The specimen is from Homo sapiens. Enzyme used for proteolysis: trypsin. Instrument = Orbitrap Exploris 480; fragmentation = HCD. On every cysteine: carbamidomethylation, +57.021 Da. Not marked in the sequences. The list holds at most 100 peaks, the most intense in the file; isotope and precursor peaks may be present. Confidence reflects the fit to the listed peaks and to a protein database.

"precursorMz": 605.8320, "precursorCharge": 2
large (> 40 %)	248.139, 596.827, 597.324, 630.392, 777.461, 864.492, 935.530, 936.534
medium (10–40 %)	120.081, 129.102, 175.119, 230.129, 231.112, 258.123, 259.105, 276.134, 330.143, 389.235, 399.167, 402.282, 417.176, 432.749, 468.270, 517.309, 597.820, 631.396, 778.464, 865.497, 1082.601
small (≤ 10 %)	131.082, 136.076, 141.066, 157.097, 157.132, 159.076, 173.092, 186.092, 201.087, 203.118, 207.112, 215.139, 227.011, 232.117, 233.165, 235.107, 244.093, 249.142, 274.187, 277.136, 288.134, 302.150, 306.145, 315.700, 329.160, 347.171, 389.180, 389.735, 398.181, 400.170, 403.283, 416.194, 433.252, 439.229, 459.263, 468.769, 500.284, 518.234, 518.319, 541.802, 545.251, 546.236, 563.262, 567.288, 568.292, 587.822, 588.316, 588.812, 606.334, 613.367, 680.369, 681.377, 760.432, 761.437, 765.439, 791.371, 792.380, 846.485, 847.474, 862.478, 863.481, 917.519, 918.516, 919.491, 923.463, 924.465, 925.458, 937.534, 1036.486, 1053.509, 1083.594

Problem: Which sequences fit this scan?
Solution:
* QFASFIDKVR, probability 99%

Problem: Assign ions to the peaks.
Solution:
175.119: y1
274.187: y2
402.282: y3
517.309: y4
630.392: y5
315.700: y5 2+
777.461: y6
389.235: y6 2+
864.492: y7
432.749: y7 2+
935.530: y8
468.270: y8 2+
1082.601: y9
541.802: y9 2+
276.134: b2
347.171: b3
500.284: y4-NH3
613.367: y5-NH3
760.432: y6-NH3
846.485: y7-H2O
847.474: y7-NH3
917.519: y8-H2O
459.263: y8-H2O 2+
258.123: b2-H2O
259.105: b2-NH3
329.160: b3-H2O
330.143: b3-NH3
416.194: b4-H2O
417.176: b4-NH3
563.262: b5-H2O
791.371: b7-H2O
248.139: a2
596.827: prec-H2O 2+
597.324: prec-NH3 2+
131.082: internal AS-CO
141.066: internal AS-H2O
159.076: internal AS
207.112: internal SF-CO
235.107: internal SF
288.134: internal FAS-H2O
306.145: internal FAS
120.081: imm. F
249.142: a2 isotope
277.136: b2 isotope
389.735: y6 2+ isotope
403.283: y3 isotope
433.252: y7 2+ isotope
468.769: y8 2+ isotope
631.396: y5 isotope
761.437: y6-NH3 isotope
778.464: y6 isotope
792.380: b7-H2O isotope
865.497: y7 isotope
936.534: y8 isotope
937.534: y8 2nd isotope

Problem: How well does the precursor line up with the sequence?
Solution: Error in ppm: -1.0 (calculated m/z 605.8326).